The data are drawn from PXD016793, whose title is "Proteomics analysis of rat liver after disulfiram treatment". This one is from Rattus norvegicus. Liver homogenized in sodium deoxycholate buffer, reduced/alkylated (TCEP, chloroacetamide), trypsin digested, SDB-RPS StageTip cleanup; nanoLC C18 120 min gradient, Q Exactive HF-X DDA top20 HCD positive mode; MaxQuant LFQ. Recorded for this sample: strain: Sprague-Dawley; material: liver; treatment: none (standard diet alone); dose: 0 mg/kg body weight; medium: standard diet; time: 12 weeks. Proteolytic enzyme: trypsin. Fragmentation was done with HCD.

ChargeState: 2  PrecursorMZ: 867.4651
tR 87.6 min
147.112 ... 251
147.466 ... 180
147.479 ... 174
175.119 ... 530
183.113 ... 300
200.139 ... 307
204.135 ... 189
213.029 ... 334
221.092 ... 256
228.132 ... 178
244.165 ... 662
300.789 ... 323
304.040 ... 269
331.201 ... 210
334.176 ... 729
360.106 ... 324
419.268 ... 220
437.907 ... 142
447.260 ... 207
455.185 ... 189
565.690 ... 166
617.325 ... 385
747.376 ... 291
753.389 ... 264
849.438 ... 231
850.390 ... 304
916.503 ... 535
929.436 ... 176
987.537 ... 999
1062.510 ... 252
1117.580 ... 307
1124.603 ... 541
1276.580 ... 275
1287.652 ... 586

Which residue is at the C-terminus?
Residue: lysine (K).

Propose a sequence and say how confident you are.
#1 YGLIYHASLVGQTSPK | 99%

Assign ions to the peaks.
147.112 is y1; 244.165 is y2; 331.201 is y3; 617.325 is y6; 916.503 is y9; 987.537 is y10; 1124.603 is y11; 1287.652 is y12; 221.092 is b2; 334.176 is b3; 447.260 is b4; 747.376 is b6; 419.268 is a4

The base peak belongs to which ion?
The peak at m/z 987.537 is assigned to y10, which represents the last 10 residues (ASLVGQTSPK), charge 1+.